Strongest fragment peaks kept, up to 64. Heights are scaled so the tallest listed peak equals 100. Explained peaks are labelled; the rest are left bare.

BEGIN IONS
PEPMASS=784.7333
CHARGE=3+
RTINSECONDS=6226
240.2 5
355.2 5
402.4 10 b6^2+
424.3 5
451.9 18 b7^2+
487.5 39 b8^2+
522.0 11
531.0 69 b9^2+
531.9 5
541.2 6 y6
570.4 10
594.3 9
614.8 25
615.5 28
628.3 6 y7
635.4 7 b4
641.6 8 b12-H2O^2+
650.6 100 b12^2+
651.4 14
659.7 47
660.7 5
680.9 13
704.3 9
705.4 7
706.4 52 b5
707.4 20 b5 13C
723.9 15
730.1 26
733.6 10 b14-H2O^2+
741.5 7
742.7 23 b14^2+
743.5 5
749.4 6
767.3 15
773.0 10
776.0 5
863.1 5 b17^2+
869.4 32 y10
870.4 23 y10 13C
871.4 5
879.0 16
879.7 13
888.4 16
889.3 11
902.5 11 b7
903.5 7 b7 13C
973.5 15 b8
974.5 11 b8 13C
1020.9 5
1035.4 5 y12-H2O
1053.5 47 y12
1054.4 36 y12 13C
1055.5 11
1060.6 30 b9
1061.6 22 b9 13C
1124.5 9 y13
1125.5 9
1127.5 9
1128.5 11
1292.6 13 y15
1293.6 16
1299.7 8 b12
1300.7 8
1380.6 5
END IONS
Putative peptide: (+304.21)-ASTAAPVASPAAPSPGSSGGGGFF
ID confidence: 0.90
Mass error: +2.7 ppm | Share of listed intensity explained: 61% | Backbone bonds with an ion: 11 of 23 | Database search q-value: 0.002 | Protein: Synapsin-1 (Syn1, P09951) | Organism: Rattus norvegicus | Neutral mass: 2351.178 Da | Termini: one end was not made by the enzyme | Order not fixed by the main ion series: A1-A4, P10-A11, P13-S14, P15-S17, G19-F24

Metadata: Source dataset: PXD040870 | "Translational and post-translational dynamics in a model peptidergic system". Sample source (organism): Rattus norvegicus. Tissue lysed, trypsin digested, TMTpro 16-plex labelled and pooled; high pH reversed-phase fractionation (20 fractions) or TiO2/FeNTA phosphopeptide enrichment; nano-LC Orbitrap Fusion Lumos, SPS-MS3. Sample conditions: strain: Sprague Dawley; material: supraoptic nucleus (neuronal cell bodies); group: treatments mixed within TMT plex: control and 48 h water deprivation; fraction: 13. Enzyme used for proteolysis: trypsin. Acquisition: CID on Orbitrap Fusion Lumos. Low-resolution MS/MS; allow 0.5 m/z on fragment masses.